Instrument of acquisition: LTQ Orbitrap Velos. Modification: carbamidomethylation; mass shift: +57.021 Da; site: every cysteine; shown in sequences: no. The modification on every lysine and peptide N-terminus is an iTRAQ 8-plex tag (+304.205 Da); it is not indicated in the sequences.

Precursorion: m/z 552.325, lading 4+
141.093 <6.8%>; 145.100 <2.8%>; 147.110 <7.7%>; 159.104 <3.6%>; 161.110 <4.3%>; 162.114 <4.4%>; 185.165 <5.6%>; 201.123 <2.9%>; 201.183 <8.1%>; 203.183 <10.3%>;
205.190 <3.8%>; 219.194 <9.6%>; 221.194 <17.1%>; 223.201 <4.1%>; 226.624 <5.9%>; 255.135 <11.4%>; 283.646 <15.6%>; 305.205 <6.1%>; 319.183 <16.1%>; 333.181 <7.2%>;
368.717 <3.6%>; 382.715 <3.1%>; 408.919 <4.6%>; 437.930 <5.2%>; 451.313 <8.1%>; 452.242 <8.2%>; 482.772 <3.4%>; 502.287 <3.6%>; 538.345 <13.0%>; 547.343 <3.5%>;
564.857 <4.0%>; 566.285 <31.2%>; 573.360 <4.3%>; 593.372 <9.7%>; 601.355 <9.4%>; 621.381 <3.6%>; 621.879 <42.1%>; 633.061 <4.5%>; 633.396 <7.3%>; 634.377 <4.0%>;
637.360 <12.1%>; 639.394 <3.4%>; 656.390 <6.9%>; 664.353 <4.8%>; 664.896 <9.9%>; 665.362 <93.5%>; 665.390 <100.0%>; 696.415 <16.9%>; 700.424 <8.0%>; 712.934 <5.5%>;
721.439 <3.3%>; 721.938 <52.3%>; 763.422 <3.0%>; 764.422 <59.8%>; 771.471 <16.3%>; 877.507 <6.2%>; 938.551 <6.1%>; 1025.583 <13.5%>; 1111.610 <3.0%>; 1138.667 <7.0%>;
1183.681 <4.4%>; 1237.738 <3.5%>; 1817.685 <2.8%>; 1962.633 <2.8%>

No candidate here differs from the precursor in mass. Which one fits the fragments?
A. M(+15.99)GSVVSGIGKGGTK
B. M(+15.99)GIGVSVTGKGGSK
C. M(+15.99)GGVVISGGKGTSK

(C)

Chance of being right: 99%
Assignments:
201.12 IS internal
305.21 tag ion
451.31 y1
452.24 b1
502.29 b3-CH4SO
538.35 y2
547.34 GGK internal
564.86 y5(2+)
566.29 b3
593.37 y6(2+)
601.36 b4-CH4SO
621.38 y3-H2O
621.88 y7(2+)
634.38 SGGK internal
637.36 a4
639.39 y3
656.39 y8-H2O(2+)
665.36 b4
665.39 y8(2+)
696.42 y4
700.42 b5-CH4SO
712.93 y9-H2O(2+)
721.94 y9(2+)
764.42 b5
771.47 y10(2+)
877.51 b6